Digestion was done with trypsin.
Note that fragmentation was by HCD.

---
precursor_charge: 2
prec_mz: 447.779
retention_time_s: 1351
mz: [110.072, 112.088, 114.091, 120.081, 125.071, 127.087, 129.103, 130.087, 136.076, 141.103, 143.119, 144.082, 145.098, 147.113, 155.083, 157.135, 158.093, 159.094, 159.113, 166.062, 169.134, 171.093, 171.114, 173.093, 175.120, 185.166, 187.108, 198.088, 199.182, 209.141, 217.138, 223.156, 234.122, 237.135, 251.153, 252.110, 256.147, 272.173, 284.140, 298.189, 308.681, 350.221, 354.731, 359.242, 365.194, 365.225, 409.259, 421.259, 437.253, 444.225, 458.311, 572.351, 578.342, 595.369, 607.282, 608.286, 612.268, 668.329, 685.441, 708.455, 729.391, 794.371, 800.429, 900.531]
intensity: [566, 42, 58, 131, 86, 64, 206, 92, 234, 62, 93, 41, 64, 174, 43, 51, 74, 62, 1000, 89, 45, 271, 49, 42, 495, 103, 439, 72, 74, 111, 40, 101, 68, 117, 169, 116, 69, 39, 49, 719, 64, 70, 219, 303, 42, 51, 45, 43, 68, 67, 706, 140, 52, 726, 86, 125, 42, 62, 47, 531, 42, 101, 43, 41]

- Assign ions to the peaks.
    175.120 y1
  359.242 y3
  458.311 y4
  595.369 y5
  298.189 y5++
  708.455 y6
  354.731 y6++
  187.108 b2
  437.253 b4
  158.093 y1-NH3
  578.342 y5-NH3
  159.113 a2
  409.259 a4
  143.119 int VA-CO
  171.114 int VA
  209.141 int HV-CO
  223.156 int LH-CO
  237.135 int HV
  251.153 int LH
  350.221 int VLH
  421.259 int LHVA
  110.072 imm(H)
  112.088 imm(R-NH3)

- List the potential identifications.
  SVLHVALR
Certainty: secure, 99%

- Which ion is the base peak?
  The annotation at m/z 159.113 is a2, which stands for the first 2 residues (SV), charge 1+, minus CO.